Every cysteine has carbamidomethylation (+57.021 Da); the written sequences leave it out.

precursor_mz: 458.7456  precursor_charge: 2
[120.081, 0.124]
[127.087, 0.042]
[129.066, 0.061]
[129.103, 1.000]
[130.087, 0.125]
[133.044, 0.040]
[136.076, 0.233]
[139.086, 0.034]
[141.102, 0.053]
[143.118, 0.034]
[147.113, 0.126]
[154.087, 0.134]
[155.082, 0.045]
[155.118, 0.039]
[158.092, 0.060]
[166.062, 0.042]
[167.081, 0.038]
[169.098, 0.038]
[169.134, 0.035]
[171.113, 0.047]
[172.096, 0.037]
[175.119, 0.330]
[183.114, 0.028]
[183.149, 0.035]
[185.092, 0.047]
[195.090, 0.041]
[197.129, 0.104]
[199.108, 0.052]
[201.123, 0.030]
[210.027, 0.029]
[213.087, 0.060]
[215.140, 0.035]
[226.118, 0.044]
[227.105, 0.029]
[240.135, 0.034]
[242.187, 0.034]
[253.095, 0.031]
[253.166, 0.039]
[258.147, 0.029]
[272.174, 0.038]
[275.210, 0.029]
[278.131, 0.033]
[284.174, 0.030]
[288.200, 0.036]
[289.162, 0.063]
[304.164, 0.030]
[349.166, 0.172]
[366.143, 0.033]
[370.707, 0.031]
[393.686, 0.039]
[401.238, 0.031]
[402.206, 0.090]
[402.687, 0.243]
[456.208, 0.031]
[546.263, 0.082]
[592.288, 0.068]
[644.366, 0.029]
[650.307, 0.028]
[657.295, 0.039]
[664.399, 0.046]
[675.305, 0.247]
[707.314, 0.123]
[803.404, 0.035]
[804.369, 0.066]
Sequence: LKEQENR
How sure: very high
Alternatives: none found
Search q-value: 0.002
Species: Homo sapiens
Specificity: one end was not made by the enzyme
Annotation: 158.092 = y1-NH3; 175.119 = y1; 242.187 = b2; 289.162 = y2; 393.686 = y6-NH3++; 402.206 = y6++; 546.263 = y4; 657.295 = y5-H2O; 675.305 = y5; 803.404 = y6

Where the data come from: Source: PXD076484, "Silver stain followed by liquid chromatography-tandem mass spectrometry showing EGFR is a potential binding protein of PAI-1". The analysed material came from Homo sapiens. The study sought proteins binding plasminogen activator inhibitor-1 (PAI-1, SERPINE1) in human pancreatic ductal adenocarcinoma cells. Flag-tagged PAI-1 was immunoprecipitated from Panc-1 cells, separated by gel with silver staining, and analysed by LC-MS/MS; EGFR emerged as a candidate binding partner. Conditions of this sample: strain: Panc-1; material: pancreatic ductal adenocarcinoma cells; treatment: pull-down with bait Flag-PAI-1; extract: anti-Flag immunoprecipitate. Proteolysis: trypsin. Setup: Q Exactive Plus, HCD.